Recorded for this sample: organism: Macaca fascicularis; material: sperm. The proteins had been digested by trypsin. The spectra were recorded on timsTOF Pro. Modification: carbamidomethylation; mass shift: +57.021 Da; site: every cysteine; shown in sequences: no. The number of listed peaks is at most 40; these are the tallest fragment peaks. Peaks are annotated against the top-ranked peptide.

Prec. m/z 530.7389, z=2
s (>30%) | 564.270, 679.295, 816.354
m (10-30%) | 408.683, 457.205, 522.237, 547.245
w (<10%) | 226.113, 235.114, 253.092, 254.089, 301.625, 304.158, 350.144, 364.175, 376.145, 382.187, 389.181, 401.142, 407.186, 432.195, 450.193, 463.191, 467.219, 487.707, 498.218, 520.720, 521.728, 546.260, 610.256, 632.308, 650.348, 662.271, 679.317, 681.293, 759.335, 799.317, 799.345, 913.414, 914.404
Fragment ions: 304.16 is y2 | 467.22 is y3 | 564.27 is y4 | 679.30 is y5 | 816.35 is y6 | 408.68 is y6^2 | 913.41 is y7 | 457.21 is y7^2 | 382.19 is b3 | 450.19 is y3-NH3 | 546.26 is y4-H2O | 547.25 is y4-NH3 | 662.27 is y5-NH3 | 799.32 is y6-NH3 | 364.18 is b3-H2O | 521.73 is precursor-H2O^2 | 235.11 is internal PH | 253.09 is internal HD | 350.14 is internal PHD | 376.15 is internal DPY | 610.26 is internal PHDPY
Ranking: {"FPHDPYER": "99%"}
PTMs: none; Chemical formula: C49H65N13O14; Intensity explained: 81%; Bond coverage: 6 of 7; Measured neutral mass: 1059.463 Da; Order not shown by the fragments: E7-R8